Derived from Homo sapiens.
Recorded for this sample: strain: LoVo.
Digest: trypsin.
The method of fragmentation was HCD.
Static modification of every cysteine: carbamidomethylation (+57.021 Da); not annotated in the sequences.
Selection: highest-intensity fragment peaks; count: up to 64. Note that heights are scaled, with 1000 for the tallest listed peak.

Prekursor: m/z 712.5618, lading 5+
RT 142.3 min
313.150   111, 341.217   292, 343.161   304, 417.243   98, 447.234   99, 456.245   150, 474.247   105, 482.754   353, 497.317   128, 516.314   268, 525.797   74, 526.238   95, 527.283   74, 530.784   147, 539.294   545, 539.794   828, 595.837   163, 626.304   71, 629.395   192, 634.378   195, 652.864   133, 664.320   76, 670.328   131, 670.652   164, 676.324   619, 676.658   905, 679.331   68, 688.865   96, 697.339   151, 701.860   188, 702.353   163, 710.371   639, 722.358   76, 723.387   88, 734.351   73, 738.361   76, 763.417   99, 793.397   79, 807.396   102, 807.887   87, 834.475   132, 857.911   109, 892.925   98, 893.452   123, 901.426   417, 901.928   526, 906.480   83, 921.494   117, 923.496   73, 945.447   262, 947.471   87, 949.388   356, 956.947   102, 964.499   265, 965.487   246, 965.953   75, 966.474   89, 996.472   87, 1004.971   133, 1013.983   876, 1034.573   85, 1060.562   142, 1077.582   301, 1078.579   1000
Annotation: 313.150 -> internal PQS; 341.217 -> y3; 343.161 -> internal LND; 447.234 -> b8^2; 456.245 -> internal LLND; 482.754 -> b9^2; 497.317 -> y4; 526.238 -> internal PGYHA; 530.784 -> b10-NH3^2; 539.294 -> b10^2; 539.794 -> y9^2; 595.837 -> b11^2; 626.304 -> b5; 634.378 -> y5; 652.864 -> b12^2; 670.328 -> y11-NH3^2; 676.324 -> y17^3; 676.658 -> y17^3 iso1; 679.331 -> b6-H2O; 697.339 -> b6; 701.860 -> b13-NH3^2; 710.371 -> b13^2; 734.351 -> y12-NH3^2; 763.417 -> y6; 807.396 -> y13^2; 857.911 -> y14^2; 901.426 -> y15^2; 901.928 -> y15^2 iso1; 947.471 -> b9-NH3; 956.947 -> y16-NH3^2; 964.499 -> b9; 1004.971 -> y17-H2O^2; 1013.983 -> y17^2; 1060.562 -> b10-NH3; 1077.582 -> b10; 1078.579 -> y9
Peptide call: [+43.0058]-KPGYHAPVALLNDIPQSTEQYDPFAEHRPPK - high, 99%
PTMs: carbamylation on the N-terminus
Molecular formula: C161H240N44O48
Precursor mass error: +1.0 ppm
Share of listed intensity explained: 75%
Bond coverage: 17 of 30
Protein: Splicing factor 3B subunit 1 (SF3B1, O75533)
Order taken from the database: K1-H5, P7-V8, P15-Q16, E19-D22, P23-A25, P29-K31